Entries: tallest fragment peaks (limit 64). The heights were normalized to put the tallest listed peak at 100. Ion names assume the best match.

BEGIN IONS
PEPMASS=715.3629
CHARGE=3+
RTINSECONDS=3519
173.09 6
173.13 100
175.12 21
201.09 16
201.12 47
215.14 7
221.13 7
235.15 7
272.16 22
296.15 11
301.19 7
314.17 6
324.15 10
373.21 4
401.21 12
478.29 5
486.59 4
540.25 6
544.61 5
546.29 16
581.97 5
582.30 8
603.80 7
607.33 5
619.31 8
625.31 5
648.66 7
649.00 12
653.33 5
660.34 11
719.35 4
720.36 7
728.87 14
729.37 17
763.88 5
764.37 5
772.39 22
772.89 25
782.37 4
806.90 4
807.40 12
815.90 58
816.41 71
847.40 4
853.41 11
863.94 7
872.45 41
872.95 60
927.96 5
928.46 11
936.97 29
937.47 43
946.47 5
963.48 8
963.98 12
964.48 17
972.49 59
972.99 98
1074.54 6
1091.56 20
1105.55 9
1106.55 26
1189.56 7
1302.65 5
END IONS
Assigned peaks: 175.12 is y1+ +R | 478.29 is y3+ +FR | 607.33 is y4+ +E | 1091.56 is y8+ | 546.29 is y8++ | 603.80 is y9++ +D | 660.34 is y10++ +L | 728.87 is y11++ +H | 772.39 is y12++ +S | 815.90 is y13++ +S | 872.45 is y14++ +L | 936.97 is y15++ +E | 972.49 is y16++ +A | 648.66 is y16+++ | 201.12 is b2+ +SL | 272.16 is b3+ +A | 401.21 is b4+ +E | 719.35 is y5-NH3+ | 1074.54 is y8-NH3+ | 1189.56 is y9-NH3+ | 1302.65 is y10-NH3+ | 720.36 is y11-NH3++ | 763.88 is y12-NH3++ | 806.90 is y13-H2O++ | 863.94 is y14-NH3++ | 927.96 is y15-H2O++ | 928.46 is y15-NH3++ | 963.48 is y16-H2O++ | 963.98 is y16-NH3++ | 807.40 is b8-H2O+ | 173.13 is a2+ | 373.21 is a4+ | 173.09 is int(AE-CO) | 201.09 is int(AE) | 314.17 is int(LAE) | 649.00 is y16+++ isotope | 729.37 is y11++ isotope | 772.89 is y12++ isotope | 816.41 is y13++ isotope | 872.95 is y14++ isotope | 937.47 is y15++ isotope | 964.48 is y16-NH3++ isotope | 972.99 is y16++ isotope
Possible identities: {"SLAELSSHLDQQVEEFRR": "confident"}
Mods: none
Formula: C91H146N28O32
Calculated mass: 2143.0658 Da
Precursor error: +0.5 ppm
Share of listed intensity explained: 86%
Cleavages seen: 12 of 17
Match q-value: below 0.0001
Protein's organism: Zalophus californianus
Neutral mass: 2143.067 Da

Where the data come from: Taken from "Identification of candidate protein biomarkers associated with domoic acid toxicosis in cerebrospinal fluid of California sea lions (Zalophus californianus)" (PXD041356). Sample from Zalophus californianus. Post-mortem CSF (100 µg protein) lysed in SDS/TEAB, reduced with DTT, alkylated with chloroacetamide, S-Trap trypsin digestion, C18 cleanup; nano-LC C18 65 min gradient on Orbitrap Fusion Lumos, positive mode, DDA with HCD. Sample details: material: cerebrospinal fluid; setting: stranded animals in rehabilitation, collected post-mortem. Proteolytic enzyme: trypsin. For these measurements the instrument was Orbitrap Fusion Lumos.